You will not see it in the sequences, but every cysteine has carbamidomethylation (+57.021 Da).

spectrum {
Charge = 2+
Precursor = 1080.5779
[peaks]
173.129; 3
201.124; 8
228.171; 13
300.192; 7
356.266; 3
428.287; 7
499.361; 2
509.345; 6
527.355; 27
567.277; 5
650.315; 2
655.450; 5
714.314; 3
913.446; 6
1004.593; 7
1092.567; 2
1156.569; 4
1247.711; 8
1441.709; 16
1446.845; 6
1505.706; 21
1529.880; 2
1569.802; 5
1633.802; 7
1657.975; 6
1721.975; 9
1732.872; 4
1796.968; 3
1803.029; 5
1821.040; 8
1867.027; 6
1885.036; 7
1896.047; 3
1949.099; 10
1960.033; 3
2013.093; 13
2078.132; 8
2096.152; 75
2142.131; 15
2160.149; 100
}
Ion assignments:
| m/z | ion |
|---|---|
| 567.277 | y4 |
| 714.314 | y5 +M[+15.9949] |
| 913.446 | y7 +AK |
| 1156.569 | y9 +KD |
| 1505.706 | y12 +PHD |
| 1633.802 | y13 +K |
| 1732.872 | y14 +V |
| 1960.033 | y16 +VK |
| 201.124 | b2 +TV |
| 300.192 | b3 +V |
| 428.287 | b4 +K |
| 527.355 | b5 +V |
| 655.450 | b6 +K |
| 1004.593 | b9 +PHD |
| 1247.711 | b11 +KD |
| 1446.845 | b13 +AK |
| 1721.975 | b15 +M[+15.9949]K |
| 1885.036 | b16 +Y |
| 2013.093 | b17 +Q |
| 650.315 | y5-CH4SO |
| 1092.567 | y9-CH4SO |
| 1441.709 | y12-CH4SO |
| 1569.802 | y13-CH4SO |
| 1796.968 | y15-CH4SO |
| 509.345 | b5-H2O |
| 1529.880 | b14-CH4SO |
| 1657.975 | b15-CH4SO |
| 1821.040 | b16-CH4SO |
| 1867.027 | b16-H2O |
| 1949.099 | b17-CH4SO |
| 173.129 | a2 |
| 499.361 | a5 |
| 2160.149 | p |
| 356.266 | int(KVK) |
Rank 1: TVVKVKPHDKDAKM[+15.9949]KYQE [99%]
Chemical formula: C95H158N26O29S; Intensity explained: 74%; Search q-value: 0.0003; Order not fixed by the main ion series: T1-V2, P7-D9, K10-D11, A12-K13

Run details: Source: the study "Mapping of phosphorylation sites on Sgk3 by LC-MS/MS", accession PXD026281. Sample organism: Homo sapiens. The study maps phosphorylation sites on recombinant human Sgk3 kinase purified from two expression hosts, insect Sf9 cells and human HEK 293T cells, to check stimulation loop, turn motif and hydrophobic motif phosphorylation. Each purified protein was digested with GluC and analysed by LC-MS/MS. Protease: Glu-C. Note that the instrument was Q Exactive. Fragment m/z values are singly charged equivalents where a charge could be assigned, and as recorded otherwise.